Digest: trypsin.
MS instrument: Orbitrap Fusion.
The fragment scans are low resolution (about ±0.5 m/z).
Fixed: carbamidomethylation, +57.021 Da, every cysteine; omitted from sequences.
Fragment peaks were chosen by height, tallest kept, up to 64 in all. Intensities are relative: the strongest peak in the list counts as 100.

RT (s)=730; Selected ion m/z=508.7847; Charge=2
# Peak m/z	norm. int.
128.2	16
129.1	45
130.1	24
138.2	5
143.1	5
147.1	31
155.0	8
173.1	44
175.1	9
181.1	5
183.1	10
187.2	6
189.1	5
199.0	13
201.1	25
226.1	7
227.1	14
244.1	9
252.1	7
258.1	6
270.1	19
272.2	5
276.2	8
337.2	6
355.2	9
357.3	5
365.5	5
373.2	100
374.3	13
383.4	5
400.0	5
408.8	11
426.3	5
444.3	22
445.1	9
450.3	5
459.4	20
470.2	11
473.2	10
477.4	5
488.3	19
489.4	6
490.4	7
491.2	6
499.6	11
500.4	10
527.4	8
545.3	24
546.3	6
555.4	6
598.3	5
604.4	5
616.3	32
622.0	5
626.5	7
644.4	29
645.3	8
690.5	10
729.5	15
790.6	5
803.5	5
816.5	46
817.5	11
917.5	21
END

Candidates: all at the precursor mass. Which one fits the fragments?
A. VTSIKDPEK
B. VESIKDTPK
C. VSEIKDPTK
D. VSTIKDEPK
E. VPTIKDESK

A, peptide VTSIKDPEK.

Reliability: confident
Matched peaks:
- y1-H2O, 129.1
- y1, 147.1
- a2, 173.1
- b2-H2O, 183.1
- b2, 201.1
- y2-H2O, 258.1
- b3-H2O, 270.1
- y2, 276.2
- y3-H2O, 355.2
- y3, 373.2
- y3 13C, 374.3
- b4-H2O, 383.4
- y7^2+, 408.8
- y8^2+, 459.4
- y4, 488.3
- y4 13C, 489.4
- y5-H2O, 598.3
- y5, 616.3
- b6-H2O, 626.5
- b6, 644.4
- b6 13C, 645.3
- y6, 729.5
- y7, 816.5
- y7 13C, 817.5
- y8, 917.5